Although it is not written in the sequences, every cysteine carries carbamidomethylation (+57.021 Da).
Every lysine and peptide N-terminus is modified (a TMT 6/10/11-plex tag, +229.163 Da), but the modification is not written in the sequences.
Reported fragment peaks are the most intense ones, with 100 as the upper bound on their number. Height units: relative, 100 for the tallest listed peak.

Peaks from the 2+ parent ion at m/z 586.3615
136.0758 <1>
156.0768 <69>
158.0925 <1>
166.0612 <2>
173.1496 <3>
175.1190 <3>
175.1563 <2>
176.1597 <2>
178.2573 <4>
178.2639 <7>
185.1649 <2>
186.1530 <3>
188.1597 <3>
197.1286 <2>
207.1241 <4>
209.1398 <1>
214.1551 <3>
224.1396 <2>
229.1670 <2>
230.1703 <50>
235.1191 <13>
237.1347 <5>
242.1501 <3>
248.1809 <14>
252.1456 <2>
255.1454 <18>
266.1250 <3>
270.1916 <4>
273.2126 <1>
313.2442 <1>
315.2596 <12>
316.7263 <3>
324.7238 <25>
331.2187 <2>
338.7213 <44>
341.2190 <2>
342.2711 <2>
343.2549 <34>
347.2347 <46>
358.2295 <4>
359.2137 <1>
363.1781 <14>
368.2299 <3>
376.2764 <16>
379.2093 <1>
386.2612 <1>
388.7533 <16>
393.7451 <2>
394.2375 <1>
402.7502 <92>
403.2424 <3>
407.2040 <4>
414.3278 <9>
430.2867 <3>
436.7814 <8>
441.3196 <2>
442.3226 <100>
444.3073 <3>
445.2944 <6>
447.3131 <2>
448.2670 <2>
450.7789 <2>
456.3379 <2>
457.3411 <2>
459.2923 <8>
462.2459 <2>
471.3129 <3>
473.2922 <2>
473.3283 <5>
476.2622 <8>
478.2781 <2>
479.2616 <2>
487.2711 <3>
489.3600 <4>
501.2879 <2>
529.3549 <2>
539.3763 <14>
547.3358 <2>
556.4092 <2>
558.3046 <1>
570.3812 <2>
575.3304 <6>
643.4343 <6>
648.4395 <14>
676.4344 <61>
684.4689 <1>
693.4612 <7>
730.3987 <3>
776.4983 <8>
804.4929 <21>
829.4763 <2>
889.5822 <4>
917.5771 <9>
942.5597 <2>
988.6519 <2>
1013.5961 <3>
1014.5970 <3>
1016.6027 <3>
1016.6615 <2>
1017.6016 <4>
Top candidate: LVPHQLVH (confidence 99%)
Molecular formula: C52[13C]4H91N14[15N]O12 | Matched intensity: 70% | Backbone bonds with an ion: 7 of 7 | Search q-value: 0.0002 | Source protein: Cytochrome c oxidase subunit 5B, mitochondrial (LOC100768321, G3H1Q7) | Location: 122-129 | Neutral mass: 1170.708 Da
Interpreted peaks: 156.0768 = y(1) | 255.1454 = y(2) | 368.2299 = y(3) | 730.3987 = y(6) | 829.4763 = y(7) | 343.2549 = b(1) | 442.3226 = b(2) | 539.3763 = b(3) | 676.4344 = b(4) | 338.7213 = b(4)++ | 804.4929 = b(5) | 402.7502 = b(5)++ | 917.5771 = b(6) | 459.2923 = b(6)++ | 237.1347 = y(2)-H2O | 478.2781 = y(4)-H2O | 479.2616 = y(4)-NH3 | 393.7451 = b(5)-H2O++ | 394.2375 = b(5)-NH3++ | 450.7789 = b(6)-NH3++ | 315.2596 = a(1) | 414.3278 = a(2) | 648.4395 = a(4) | 776.4983 = a(5) | 889.5822 = a(6) | 197.1286 = int(VP) | 207.1241 = int(PH-CO) | 214.1551 = int(QL-CO) | 235.1191 = int(PH) | 242.1501 = int(QL) | 266.1250 = int(HQ) | 341.2190 = int(QLV) | 363.1781 = int(PHQ) | 379.2093 = int(HQL) | 462.2459 = int(VPHQ) | 476.2622 = int(PHQL) | 575.3304 = int(PHQLV) | 230.1703 = whole tag

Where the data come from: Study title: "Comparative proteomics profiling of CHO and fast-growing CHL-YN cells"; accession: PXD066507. The sample material stems from Cricetulus griseus. Sample conditions: tmt channels: CHO-K1-IgG cells, CHL-YN-IgG cells, lung tissue (triplicates); fraction: 12. Digestion of the proteins employed trypsin. MS/MS on Orbitrap Fusion Lumos, fragmentation by HCD.